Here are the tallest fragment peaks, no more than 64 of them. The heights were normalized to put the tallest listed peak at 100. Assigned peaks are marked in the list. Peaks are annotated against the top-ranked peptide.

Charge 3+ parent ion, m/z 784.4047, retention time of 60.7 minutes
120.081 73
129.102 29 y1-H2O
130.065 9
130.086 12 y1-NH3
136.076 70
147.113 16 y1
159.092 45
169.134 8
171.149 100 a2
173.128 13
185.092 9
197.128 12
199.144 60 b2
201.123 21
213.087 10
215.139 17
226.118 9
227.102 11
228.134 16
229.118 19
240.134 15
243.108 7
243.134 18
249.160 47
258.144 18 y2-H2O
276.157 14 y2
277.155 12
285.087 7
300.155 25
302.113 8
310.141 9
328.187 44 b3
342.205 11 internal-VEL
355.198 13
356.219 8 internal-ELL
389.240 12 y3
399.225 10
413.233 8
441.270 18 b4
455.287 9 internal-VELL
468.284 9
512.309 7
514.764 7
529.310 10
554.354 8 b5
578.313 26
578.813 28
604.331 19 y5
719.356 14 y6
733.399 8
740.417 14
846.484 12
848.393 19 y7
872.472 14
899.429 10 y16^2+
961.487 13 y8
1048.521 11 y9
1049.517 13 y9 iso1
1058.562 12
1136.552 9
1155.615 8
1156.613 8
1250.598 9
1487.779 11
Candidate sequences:
- VVELLADIVQNSSLEDSQIEK with a sodium ion in place of a proton (+21.982 Da); the site is not settled - fairly confident
Protein: Cytochrome b-c1 complex subunit 1, mitochondrial (Uqcrc1, Q9CZ13) | Location: 143-163 | Taxon: Mus musculus | Neutral mass: 2350.192 Da

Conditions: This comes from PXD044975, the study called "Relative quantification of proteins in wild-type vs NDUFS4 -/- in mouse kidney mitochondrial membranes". This sample is of Mus musculus origin. Sample conditions: material: kidney mitochondrial membranes; genotype: wild type; health: healthy; time: age 4-5 weeks. For digestion, trypsin was used. Run on Q Exactive HF, fragmented with HCD.